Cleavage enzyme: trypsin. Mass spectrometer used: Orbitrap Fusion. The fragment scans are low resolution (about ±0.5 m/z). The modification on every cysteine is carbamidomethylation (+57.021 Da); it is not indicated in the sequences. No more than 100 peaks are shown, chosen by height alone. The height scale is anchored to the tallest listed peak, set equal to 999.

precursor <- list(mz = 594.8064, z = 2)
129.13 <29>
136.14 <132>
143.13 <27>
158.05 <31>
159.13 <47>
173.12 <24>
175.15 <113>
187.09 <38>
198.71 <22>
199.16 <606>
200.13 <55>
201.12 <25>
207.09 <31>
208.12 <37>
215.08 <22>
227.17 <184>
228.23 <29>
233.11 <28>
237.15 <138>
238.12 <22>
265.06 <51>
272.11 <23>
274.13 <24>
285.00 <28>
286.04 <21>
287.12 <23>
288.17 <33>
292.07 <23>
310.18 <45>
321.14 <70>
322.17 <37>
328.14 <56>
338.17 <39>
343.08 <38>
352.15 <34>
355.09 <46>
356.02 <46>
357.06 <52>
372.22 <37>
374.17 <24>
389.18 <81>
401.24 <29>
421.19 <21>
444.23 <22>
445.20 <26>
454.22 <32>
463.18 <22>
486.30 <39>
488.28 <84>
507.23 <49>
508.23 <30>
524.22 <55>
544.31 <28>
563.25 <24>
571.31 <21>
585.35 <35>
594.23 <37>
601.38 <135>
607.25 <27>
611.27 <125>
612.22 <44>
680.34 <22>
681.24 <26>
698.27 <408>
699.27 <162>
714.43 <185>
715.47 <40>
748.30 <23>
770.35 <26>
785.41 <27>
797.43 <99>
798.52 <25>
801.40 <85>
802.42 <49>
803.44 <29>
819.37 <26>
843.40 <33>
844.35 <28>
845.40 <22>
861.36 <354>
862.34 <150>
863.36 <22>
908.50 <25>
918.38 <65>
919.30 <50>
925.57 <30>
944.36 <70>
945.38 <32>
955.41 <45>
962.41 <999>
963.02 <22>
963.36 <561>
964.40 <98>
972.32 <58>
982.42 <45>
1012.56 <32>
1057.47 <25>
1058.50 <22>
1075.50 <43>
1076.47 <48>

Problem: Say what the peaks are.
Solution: 962.41 (y7); 199.16 (a2); 698.27 (y5); 861.36 (y6); 227.17 (b2); 699.27 (y5 M+1); 862.34 (y6 M+1); 136.14 (immonium Y); 611.27 (y4); 175.15 (y1); 944.36 (y7-18); 321.14 (y2-17); 328.14 (b3); 524.22 (y3); 507.23 (y3-17); 159.13 (immonium W); 310.18 (b3-18); 612.22 (y4 M+1); 1075.50 (y8); 338.17 (y2); 843.40 (y6-18); 158.05 (y1-17); 681.24 (y5-17); 1057.47 (y8-18); 680.34 (y5-18)

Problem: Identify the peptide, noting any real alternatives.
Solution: LITYSSWYR
Estimated confidence: 99%

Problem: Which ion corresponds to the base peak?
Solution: The peak at m/z 962.41 is assigned to y7, which represents the last 7 residues (TYSSWYR), charge 1+.

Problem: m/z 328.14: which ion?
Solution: m/z: 328.14 | Ion: b3 | Description: the first 3 residues (LIT), charge 1+